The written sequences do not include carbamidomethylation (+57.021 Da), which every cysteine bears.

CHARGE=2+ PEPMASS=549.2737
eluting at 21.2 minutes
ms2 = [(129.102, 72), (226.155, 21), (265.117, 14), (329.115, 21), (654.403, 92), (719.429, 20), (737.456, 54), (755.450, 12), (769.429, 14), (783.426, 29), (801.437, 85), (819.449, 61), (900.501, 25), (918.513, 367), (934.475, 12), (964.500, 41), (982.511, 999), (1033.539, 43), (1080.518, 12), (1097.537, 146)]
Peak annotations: y2 (329.115); y8 (982.511); b7 (769.429); y2-CH4SO (265.117); y8-CH4SO (918.513); y8-H2O (964.500); p (1097.537); internal PRKGSK (654.403)
Best match: DPRKGSKM(ox)Y
Est. probability: 0.90
Could also be: none in contention
Monoisotopic mass: 1096.5335 Da | Precursor error: -0.6 ppm | Share of listed intensity explained: 79% | Bonds covered: 2 of 8 | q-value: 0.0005 | Source protein: Sorting nexin-9 (SNX9, Q9Y5X1) | Position in protein: 256-264 | Measured neutral mass: 1096.533 Da | Stretches of unproven order: P2-K7, M8-Y9

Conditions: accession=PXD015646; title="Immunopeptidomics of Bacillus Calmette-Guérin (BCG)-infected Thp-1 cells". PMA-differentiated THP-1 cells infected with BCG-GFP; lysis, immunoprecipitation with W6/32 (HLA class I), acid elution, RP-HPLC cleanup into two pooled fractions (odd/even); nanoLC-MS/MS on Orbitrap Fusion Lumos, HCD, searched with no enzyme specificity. Sample details: organism: Homo sapiens infected with Mycobacterium bovis BCG; strain: THP-1; material: macrophage-like cells (PMA-differentiated); treatment: infection with BCG-GFP; extract: HLA class I-bound peptides (W6/32 immunoprecipitation); fraction: pooled odd HPLC fractions. Note that the peptides were measured with no protease digestion. Run on Orbitrap Fusion Lumos.